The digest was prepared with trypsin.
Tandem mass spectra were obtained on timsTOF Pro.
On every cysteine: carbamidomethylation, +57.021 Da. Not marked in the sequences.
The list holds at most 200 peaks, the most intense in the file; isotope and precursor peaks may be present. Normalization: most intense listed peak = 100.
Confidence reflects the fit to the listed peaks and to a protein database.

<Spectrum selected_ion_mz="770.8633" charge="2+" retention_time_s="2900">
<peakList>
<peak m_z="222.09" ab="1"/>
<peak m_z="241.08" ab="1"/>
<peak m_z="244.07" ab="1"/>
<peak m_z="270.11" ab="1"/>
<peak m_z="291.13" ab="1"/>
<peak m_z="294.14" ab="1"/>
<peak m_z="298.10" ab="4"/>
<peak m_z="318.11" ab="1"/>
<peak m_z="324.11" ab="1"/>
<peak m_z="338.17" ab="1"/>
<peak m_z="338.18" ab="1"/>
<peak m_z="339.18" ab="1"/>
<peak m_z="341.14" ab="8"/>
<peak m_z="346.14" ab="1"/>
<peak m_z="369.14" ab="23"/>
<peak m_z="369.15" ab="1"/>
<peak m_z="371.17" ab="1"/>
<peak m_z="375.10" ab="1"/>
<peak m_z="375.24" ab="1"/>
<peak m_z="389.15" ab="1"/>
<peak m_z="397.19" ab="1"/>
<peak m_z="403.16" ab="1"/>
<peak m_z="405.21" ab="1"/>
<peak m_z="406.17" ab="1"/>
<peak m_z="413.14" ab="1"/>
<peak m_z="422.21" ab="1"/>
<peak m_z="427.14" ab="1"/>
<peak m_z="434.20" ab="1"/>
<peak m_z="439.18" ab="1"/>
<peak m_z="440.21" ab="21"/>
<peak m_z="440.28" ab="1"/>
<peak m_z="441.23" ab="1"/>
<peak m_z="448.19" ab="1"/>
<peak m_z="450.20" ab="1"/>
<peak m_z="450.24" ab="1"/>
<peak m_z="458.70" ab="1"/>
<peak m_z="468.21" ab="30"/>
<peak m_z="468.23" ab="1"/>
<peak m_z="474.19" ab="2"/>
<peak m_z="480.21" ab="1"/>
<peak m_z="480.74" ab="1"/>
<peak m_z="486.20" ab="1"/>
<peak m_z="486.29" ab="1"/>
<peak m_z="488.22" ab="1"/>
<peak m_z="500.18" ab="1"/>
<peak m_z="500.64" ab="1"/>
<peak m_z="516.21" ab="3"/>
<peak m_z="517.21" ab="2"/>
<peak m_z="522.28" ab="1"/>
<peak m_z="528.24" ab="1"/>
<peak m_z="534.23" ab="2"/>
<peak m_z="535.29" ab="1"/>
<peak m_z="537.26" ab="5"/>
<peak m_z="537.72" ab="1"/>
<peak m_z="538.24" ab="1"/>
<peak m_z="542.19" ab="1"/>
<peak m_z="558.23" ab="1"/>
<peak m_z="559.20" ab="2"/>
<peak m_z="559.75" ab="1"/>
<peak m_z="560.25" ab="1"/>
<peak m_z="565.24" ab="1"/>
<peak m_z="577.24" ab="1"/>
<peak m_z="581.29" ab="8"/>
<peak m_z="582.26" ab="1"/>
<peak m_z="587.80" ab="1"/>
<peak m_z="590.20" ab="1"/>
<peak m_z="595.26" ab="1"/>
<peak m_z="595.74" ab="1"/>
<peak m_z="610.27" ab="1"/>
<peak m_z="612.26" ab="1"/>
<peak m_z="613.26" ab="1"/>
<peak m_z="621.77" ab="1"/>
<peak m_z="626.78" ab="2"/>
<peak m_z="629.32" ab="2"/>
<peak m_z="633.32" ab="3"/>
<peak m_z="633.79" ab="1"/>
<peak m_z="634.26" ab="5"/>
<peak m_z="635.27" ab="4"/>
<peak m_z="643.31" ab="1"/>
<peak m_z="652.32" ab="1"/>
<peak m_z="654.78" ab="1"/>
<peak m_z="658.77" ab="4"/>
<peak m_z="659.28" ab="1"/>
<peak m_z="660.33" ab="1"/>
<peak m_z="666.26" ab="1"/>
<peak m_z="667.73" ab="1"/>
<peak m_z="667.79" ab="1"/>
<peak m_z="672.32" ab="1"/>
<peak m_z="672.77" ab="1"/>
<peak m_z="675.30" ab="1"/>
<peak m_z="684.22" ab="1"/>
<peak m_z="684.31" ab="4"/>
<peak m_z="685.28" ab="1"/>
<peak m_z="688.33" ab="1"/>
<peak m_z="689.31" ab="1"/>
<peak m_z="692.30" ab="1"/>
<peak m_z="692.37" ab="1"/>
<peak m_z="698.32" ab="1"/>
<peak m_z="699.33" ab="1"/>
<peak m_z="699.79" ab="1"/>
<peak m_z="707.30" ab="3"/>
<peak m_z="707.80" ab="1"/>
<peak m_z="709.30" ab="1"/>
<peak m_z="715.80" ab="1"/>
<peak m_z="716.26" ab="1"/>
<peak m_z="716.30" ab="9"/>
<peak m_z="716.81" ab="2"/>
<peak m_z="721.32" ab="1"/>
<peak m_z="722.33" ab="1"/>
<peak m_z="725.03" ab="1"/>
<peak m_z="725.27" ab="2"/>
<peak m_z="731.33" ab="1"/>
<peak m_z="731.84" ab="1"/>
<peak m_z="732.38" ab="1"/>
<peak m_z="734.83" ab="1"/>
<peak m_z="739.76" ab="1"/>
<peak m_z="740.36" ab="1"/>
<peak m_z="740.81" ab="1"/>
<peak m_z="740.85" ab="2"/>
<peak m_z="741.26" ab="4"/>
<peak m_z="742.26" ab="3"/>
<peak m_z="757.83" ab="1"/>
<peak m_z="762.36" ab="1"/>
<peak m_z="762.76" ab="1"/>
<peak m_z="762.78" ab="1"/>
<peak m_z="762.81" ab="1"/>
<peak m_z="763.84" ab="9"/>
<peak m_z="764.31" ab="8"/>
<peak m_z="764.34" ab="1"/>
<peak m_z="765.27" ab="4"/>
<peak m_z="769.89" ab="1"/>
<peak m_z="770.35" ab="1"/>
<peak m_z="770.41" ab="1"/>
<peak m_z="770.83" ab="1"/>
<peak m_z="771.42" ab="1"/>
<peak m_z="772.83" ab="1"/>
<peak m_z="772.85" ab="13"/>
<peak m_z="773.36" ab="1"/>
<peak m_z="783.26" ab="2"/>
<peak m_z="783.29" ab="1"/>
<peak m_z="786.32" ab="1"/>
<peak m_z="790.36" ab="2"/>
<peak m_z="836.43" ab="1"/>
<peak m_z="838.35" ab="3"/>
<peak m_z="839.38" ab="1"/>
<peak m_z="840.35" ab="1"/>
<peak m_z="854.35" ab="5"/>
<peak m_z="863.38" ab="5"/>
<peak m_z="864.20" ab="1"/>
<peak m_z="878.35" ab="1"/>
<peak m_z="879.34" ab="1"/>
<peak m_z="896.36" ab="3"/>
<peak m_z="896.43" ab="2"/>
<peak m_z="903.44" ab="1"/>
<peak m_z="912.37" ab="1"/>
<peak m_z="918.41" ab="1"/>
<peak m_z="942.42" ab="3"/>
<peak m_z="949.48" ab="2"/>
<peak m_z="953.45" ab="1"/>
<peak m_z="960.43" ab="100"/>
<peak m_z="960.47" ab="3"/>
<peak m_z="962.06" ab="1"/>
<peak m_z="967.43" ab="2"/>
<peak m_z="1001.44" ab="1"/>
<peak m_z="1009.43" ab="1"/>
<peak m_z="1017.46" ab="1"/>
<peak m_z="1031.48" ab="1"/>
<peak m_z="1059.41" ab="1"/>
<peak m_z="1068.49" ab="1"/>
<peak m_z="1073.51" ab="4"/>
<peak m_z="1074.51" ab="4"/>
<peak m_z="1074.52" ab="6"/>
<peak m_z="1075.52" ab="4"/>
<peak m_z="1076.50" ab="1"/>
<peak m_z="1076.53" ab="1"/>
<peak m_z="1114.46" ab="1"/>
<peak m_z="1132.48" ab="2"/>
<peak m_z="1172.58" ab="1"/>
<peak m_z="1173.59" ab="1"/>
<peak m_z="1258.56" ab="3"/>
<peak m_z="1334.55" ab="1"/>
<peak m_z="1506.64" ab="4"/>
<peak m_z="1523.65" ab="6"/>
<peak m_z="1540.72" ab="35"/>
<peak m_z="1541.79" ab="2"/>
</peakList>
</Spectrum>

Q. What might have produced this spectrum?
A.
1) (-17.03)-QEGAVIPVECHYR (near certain)

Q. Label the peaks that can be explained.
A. 960.43 y7 | 1540.72 p | 468.21 b5 | 369.14 b4 | 440.21 a5 | 581.29 b6 | 341.14 a4 | 764.31 y5 | 537.26 y8²⁺ | 863.38 y6 | 1073.51 y8 | 1075.52 y8 13C2 | 1074.51 y8 13C | 298.10 b3 | 942.42 y7-H2O | 1173.59 y9 13C | 389.15 int VEC | 1076.53 y8 13C3 | 270.11 a3 | 786.32 int PVECHY | 1172.58 y9 | 486.20 int PVEC | 241.08 b2 | 660.33 b7-H2O | 338.18 y2 | 450.20 b5-H2O | 590.20 int ECHY

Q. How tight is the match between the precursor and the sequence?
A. The m/z calculates to 770.8643, so the error is -1.3 ppm.